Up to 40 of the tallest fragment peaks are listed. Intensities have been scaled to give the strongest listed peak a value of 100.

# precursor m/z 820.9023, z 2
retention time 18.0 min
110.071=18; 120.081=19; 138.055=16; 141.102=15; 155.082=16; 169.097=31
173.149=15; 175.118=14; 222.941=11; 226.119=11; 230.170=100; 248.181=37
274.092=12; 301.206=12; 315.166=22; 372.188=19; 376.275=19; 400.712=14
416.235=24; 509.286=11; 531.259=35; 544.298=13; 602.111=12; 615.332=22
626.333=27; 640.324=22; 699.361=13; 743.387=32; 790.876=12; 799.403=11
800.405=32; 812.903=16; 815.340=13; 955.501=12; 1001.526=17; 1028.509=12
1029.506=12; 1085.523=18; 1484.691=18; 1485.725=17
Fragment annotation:
226.12 → int GPA
230.17 → tag ion
315.17 → y_4
372.19 → y_5
416.24 → b_2
544.30 → b_4
615.33 → b_5
743.39 → b_6
800.41 → b_7
1028.51 → b_9
1029.51 → b_9 M+1
1085.52 → b_10
What it could be:
1) [TMT6plex]-GEAGAQGPMGPSGPAGA: 0.99
Mods: a TMT 6/10/11-plex tag on the N-terminus | Theoretical neutral mass: 1639.7827 Da | Precursor mass error: +4.5 ppm | Intensity explained: 40% | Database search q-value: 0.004 | Protein match: Collagen alpha-1(II) chain (COL2A1, P02458) | Neutral mass: 1639.790 Da | Termini: one end was not made by the enzyme | Order not fixed by the main ion series: G1-E2, A3-G4, P8-M9, P11-S12, P14-A17

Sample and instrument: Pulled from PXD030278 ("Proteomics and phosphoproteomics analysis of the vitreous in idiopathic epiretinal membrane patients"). Sample: Homo sapiens. Vitreous lysed with protease and phosphatase inhibitors, acetone-precipitated, trypsin-digested, TMT-labelled, high-pH RP fractionated into 9 fractions, IMAC phosphopeptide enrichment; nanoLC-MS/MS on Orbitrap Exploris 480 with FAIMS, DDA HCD. Proteins were subjected to digestion with trypsin. Instrument = Orbitrap Exploris 480; fragmentation = HCD.